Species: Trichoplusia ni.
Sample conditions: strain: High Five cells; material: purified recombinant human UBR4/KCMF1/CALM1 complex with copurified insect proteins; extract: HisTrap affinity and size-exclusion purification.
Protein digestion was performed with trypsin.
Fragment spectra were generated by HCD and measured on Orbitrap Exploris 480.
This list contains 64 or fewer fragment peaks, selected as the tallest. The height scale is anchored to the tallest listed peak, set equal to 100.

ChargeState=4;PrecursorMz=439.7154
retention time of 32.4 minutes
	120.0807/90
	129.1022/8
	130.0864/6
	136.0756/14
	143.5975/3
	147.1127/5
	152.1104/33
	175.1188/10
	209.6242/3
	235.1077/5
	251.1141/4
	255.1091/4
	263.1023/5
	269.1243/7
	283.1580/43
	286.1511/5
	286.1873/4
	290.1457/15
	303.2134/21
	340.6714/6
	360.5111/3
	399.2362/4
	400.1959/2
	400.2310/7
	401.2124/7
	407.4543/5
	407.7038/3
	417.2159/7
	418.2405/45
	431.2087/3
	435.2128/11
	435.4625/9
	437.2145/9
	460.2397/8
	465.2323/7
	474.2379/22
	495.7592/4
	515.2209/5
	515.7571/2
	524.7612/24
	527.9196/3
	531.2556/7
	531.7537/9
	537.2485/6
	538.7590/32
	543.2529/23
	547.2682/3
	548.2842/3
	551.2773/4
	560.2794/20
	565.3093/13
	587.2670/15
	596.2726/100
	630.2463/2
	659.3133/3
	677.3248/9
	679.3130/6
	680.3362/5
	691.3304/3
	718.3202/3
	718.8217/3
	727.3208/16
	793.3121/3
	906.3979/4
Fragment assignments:
ion	m/z
imm(F)	120.0807
y1-H2O	129.1022
y1-NH3	130.0864
imm(Y)	136.0756
y2-NH3²⁺	143.5975
y1	147.1127
y2²⁺	152.1104
y3²⁺	209.6242
int(DF-CO)	235.1077
int(DF)	263.1023
b2-NH3	269.1243
y4²⁺	283.1580
b2	286.1511
y2-NH3	286.1873
y2	303.2134
y5²⁺	340.6714
y9³⁺	360.5111
b3	399.2362
int(RGGE)	400.1959
y3-H2O	400.2310
y3-NH3	401.2124
y13⁴⁺	407.4543
y13⁴⁺ iso1	407.7038
b6²⁺	417.2159
y3	418.2405
prec-H2O⁴⁺	435.2128
prec-NH3⁴⁺	435.4625
b7-NH3²⁺	437.2145
b8-H2O²⁺	465.2323
b8²⁺	474.2379
y9-H2O²⁺	531.2556
y9-NH3²⁺	531.7537
b13³⁺	537.2485
b9²⁺	538.7590
y4-NH3	548.2842
y4	565.3093
b10-H2O²⁺	587.2670
b10²⁺	596.2726
b5-H2O	659.3133
b5	677.3248
y11²⁺	679.3130
y5	680.3362
b12-H2O²⁺	718.3202
b12-H2O²⁺ iso1	718.8217
b12²⁺	727.3208
y8-NH3	906.3979
Assignment: ERIYDRGGEDFDRK
Assignment confidence: almost certain, 99%
Alternative assignments: n/a
Modifications: none
Share of listed intensity explained: 82%
Backbone bonds with an ion: 11 of 13
Source protein: FACT complex subunit (LOC113504542, A0A7E5WQQ8)
Protein positions: 1009-1022
Organism: Trichoplusia ni
Residues the ladder does not order: Y4-D5